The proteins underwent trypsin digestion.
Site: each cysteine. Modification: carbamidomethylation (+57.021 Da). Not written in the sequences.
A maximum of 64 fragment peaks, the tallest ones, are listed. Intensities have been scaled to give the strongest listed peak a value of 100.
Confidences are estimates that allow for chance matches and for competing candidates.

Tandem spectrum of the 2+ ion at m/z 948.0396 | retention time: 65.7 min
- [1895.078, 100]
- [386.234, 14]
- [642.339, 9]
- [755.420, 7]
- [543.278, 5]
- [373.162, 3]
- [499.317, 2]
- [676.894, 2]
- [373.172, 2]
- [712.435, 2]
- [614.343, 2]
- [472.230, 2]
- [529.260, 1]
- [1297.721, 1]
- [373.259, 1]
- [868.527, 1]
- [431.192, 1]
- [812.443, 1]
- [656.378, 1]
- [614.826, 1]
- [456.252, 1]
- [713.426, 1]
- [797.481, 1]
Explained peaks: 1895.078 precursor, 386.234 y4, 642.339 b7, 755.420 b8, 543.278 b6, 499.317 y5, 676.894 y13^2+, 373.172 b4, 712.435 y14^2+, 614.343 a7, 472.230 b5, 1297.721 b13, 812.443 b9
Proposed peptides:
- GSDLVAVIGKDELVIPAAK	99%
Elemental formula: C85H147N21O27
Monoisotopic mass: 1894.0775 Da
Matched intensity: 92%
Backbone bonds with an ion: 9 of 18
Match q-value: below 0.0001
Observed mass: 1894.065 Da
Order not fixed by the main ion series: G1-L4, K10-L13, P16-K19